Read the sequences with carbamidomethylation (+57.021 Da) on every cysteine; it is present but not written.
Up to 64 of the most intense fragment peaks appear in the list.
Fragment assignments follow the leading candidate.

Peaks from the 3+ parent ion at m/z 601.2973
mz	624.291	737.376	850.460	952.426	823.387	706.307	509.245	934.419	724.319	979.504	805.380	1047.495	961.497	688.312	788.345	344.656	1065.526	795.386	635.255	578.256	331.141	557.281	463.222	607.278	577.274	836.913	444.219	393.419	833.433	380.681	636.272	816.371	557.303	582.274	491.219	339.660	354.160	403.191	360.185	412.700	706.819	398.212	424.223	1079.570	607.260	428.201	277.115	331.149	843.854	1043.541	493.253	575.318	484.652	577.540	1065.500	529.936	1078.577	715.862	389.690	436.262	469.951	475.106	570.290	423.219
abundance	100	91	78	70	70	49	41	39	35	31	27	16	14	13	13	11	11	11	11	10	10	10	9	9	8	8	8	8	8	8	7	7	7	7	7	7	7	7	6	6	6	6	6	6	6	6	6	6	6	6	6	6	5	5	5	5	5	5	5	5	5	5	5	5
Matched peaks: [(423.219, "y3"), (624.291, "y5"), (737.376, "y6"), (850.460, "y7"), (979.504, "y8"), (1078.577, "y9"), (715.862, "y12 2+"), (836.913, "y14 2+"), (724.319, "b6"), (823.387, "b7"), (952.426, "b8"), (1065.526, "b9"), (607.278, "y5-NH3"), (360.185, "y6-H2O 2+"), (833.433, "y7-NH3"), (961.497, "y8-H2O"), (354.160, "b3-H2O"), (491.219, "b4-H2O"), (578.256, "b5-H2O"), (706.307, "b6-H2O"), (805.380, "b7-H2O"), (403.191, "b7-H2O 2+"), (934.419, "b8-H2O"), (1047.495, "b9-H2O"), (277.115, "internal FE")]
Plausible peptides:
- EELHSQVELLNSFEK [firm, 99%]
Modifications: none; Molecular formula: C79H124N20O28; Calculated mass: 1800.8894 Da; Error: -10.7 ppm; Bonds covered: 8 of 14; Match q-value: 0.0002; Organism: Bos taurus; Measured neutral mass: 1800.870 Da; Order not shown by the fragments: E2-L3, H4-Q6, N11-S12, F13-K15

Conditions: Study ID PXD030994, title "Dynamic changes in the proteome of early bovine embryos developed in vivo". The origin of the sample is Bos taurus. Sample conditions: strain: Holstein (donor dams); material: pooled embryos; setting: developed in vivo; time: 8-12 cell stage. The enzyme used for digestion was trypsin. Instrument used: timsTOF Pro.